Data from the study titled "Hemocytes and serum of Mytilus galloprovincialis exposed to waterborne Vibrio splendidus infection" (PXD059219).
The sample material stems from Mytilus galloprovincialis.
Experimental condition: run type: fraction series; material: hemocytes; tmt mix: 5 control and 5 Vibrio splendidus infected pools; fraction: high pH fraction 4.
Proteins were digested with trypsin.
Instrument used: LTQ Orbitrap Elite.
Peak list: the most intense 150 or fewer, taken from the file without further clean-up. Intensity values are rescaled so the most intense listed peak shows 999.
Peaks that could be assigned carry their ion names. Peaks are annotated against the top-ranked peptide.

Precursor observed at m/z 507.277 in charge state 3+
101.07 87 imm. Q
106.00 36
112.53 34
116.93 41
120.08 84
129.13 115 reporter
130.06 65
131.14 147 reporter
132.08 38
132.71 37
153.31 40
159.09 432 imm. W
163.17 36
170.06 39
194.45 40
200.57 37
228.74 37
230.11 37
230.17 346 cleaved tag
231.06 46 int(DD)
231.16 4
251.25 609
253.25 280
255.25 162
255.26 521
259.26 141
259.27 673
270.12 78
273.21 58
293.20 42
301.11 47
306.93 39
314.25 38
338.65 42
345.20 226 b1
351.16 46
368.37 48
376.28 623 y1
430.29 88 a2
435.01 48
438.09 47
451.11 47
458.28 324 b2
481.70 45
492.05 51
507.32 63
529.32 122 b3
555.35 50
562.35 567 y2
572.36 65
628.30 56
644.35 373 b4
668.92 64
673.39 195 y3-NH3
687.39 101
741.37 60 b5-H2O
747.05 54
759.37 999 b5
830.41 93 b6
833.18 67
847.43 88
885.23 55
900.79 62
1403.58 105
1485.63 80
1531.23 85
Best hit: [+229.1629]-DLADDAQWK[+229.1629] (0.99)
Molecular formula: C62[13C]8H108N14[15N]2O21
Theoretical neutral mass: 1518.8084 Da
Backbone bonds with an ion: 8 of 8
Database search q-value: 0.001
Observed mass: 1518.809 Da